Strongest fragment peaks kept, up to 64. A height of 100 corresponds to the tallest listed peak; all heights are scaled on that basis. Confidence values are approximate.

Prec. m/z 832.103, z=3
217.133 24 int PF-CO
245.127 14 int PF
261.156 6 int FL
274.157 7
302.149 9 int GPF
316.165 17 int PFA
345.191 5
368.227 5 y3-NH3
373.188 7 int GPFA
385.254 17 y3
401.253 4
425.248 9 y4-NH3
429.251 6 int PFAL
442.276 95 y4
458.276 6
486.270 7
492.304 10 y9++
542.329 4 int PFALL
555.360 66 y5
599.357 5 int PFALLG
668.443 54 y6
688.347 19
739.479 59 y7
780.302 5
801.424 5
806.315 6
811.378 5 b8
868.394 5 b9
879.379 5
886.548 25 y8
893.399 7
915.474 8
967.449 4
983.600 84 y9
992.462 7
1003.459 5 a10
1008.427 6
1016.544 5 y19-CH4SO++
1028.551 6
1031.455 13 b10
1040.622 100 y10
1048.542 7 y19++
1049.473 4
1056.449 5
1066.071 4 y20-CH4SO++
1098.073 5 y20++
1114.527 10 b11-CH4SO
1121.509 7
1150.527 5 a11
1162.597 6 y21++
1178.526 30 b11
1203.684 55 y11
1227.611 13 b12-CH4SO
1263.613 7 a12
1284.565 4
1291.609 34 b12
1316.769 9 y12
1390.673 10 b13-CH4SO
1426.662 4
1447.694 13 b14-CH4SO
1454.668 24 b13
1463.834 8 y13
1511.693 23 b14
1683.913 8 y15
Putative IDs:
#1 GLEVGM[Oxidation]AHGYFLYGPFALLGPLR | confident
PTMs: oxidation on M6; Calculated monoisotopic mass: 2493.2879 Da; Intensity explained: 87%; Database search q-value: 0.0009; Residues the ladder does not order: G1-L2, G5-H8, P21-R23

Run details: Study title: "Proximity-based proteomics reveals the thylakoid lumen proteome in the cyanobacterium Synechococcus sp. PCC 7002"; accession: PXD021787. Species listed for the study: Synechococcus sp. and Picosynechococcus sp. PCC 7002. Sample conditions: strain: PCC 7002; material: cells; medium: A+ medium, 37 °C, continuous light; treatment: biotin-phenol 2.5 mM 30 min then H2O2 10 mM 1 min (APEX2 labelling); extract: streptavidin enrichment of biotinylated proteins, on-bead trypsin digest. Digestion of the proteins employed trypsin. Note that the instrument was Q Exactive HF-X. Charge deconvolution was applied to those fragments whose charge was readable.